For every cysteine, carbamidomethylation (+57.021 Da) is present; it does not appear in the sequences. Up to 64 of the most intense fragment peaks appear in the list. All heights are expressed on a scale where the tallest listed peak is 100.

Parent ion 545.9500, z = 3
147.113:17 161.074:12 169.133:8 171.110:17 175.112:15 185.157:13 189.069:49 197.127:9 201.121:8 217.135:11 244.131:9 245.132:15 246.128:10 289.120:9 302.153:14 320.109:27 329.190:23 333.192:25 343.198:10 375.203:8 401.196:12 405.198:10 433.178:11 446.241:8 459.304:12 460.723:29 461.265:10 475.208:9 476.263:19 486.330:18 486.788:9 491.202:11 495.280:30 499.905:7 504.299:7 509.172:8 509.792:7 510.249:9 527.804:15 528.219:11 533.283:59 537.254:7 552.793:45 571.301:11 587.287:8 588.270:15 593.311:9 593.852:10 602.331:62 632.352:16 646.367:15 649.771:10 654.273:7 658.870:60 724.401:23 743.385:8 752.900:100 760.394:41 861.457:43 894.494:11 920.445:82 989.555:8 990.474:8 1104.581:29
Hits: {"MGMLVDKTNLGFGPR": "99%"}
Mass error: +0.6 ppm
Explained intensity: 53%
Cleavages seen: 11 of 14
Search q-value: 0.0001
Protein: Redoxin domain-containing protein (TGME49_286630, A0A125YMB2)
Annotated peaks: 329.190 is y3 | 476.263 is y4 | 533.283 is y5 | 646.367 is y6 | 861.457 is y8 | 989.555 is y9 | 495.280 is y9++ | 1104.581 is y10 | 552.793 is y10++ | 602.331 is y11++ | 658.870 is y12++ | 752.900 is y14++ | 189.069 is b2 | 320.109 is b3 | 990.474 is b9 | 743.385 is y7-NH3 | 161.074 is a2 | 217.135 is internal ML-CO | 244.131 is internal DK | 245.132 is internal ML | 302.153 is internal GML | 343.198 is internal VDK | 375.203 is internal LGFG

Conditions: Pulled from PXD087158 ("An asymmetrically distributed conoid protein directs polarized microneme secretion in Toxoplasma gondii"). Taxonomy: Toxoplasma gondii ME49. Recorded for this sample: extract: streptavidin enrichment of biotinylated proteins, in-gel tryptic digest. Enzymatic digestion was performed using trypsin.